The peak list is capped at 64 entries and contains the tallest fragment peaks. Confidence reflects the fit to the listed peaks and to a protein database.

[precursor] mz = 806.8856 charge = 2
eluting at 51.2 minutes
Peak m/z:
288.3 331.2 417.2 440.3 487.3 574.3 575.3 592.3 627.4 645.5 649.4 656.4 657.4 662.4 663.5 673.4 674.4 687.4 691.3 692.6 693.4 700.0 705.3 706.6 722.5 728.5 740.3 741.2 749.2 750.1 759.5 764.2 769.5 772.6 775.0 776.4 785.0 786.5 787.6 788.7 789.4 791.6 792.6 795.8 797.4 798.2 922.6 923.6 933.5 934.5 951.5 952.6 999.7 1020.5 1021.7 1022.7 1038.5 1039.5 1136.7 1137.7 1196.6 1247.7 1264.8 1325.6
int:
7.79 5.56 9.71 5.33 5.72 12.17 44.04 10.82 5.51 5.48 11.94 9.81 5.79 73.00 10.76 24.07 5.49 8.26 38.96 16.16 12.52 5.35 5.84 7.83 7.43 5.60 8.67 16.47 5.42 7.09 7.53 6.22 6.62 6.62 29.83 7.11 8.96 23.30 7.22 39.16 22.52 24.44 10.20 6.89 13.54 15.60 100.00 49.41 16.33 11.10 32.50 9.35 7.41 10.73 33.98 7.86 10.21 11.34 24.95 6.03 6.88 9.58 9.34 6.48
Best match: GGSM[Oxidation]QDVIFSGTELR
Est. probability: 99%
Next best: none close
Explained intensity: 67%
Backbone bonds with an ion: 10 of 14
Protein match: Chromosome partition protein Smc (smc, A0A1M5TAB2)
Species: Butyrivibrio fibrisolvens
Neutral mass: 1611.757 Da
Residues the ladder does not order: I8-F9, G11-T12, L14-R15
What each peak is: 288.3 -> y(2), 417.2 -> y(3), 662.4 -> y(6), 922.6 -> y(8), 1021.7 -> y(9), 1136.7 -> y(10), 1264.8 -> y(11), 706.6 -> y(12)++, 750.1 -> y(13)++, 592.3 -> b(6), 691.3 -> b(7), 951.5 -> b(9), 1038.5 -> b(10), 1196.6 -> b(12), 1325.6 -> b(13), 645.5 -> y(6)-NH3, 1247.7 -> y(11)-NH3, 741.2 -> y(13)-H2O++, 769.5 -> y(14)-H2O++, 331.2 -> b(4)-H2O, 574.3 -> b(6)-H2O, 673.4 -> b(7)-H2O, 786.5 -> b(8)-H2O, 933.5 -> b(9)-H2O, 1020.5 -> b(10)-H2O, 776.4 -> a(8), 575.3 -> b(6)-NH3 or y(5), 798.2 -> precursor-H2O++, 663.5 -> y(6) 13C, 787.6 -> b(8)-H2O 13C, 923.6 -> y(8) 13C, 952.6 -> b(9) 13C, 1022.7 -> y(9) 13C, 1137.7 -> y(10) 13C

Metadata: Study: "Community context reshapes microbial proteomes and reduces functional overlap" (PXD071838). Enzyme used for proteolysis: trypsin. MS/MS fragmentation: CID. Fragments were measured at unit resolution, so match them within 0.5 m/z.